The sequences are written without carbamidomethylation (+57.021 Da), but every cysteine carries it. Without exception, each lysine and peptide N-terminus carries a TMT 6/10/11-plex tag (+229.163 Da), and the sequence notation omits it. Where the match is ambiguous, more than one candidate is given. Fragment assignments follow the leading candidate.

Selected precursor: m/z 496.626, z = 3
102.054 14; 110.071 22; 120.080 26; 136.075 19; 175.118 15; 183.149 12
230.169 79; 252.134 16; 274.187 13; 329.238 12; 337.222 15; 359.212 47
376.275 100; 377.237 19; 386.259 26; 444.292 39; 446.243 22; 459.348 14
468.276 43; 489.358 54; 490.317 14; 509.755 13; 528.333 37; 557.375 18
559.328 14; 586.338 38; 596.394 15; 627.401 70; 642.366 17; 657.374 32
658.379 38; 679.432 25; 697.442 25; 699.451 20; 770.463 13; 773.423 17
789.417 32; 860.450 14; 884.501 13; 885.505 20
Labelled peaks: 175.118 (y1+) | 444.292 (y4+) | 557.375 (y5+) | 699.451 (y7+) | 446.243 (b2+) | 559.328 (b3+) | 789.417 (b5+) | 860.450 (b6+) | 642.366 (b4-H2O+) | 102.054 (Imm-E) | 230.169 (cleaved tag)
Proposed sequence: TDITEAALGVLR
Estimated confidence: 0.99
Other possibilities: -
Modified residues: only the fixed ones
Intensity explained: 26%
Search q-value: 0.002
Protein's organism: Felis catus

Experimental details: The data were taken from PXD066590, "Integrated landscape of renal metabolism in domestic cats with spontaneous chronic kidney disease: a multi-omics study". The sample derives from Felis catus. The study profiles metabolic reprogramming in the kidneys of domestic cats with spontaneous chronic kidney disease, comparing healthy controls, early-stage (IRIS 1/2) and late-stage (IRIS 3/4) CKD. Renal cortex and medulla proteomes were measured with TMT 6-plex multiplexing, with pooled reference channels in every set, alongside serum metabolomics and tissue RNA-seq. Sample details: material: kidney cortex. The peptides come from proteins digested with trypsin. Measurements were performed with Orbitrap Fusion Lumos as the instrument.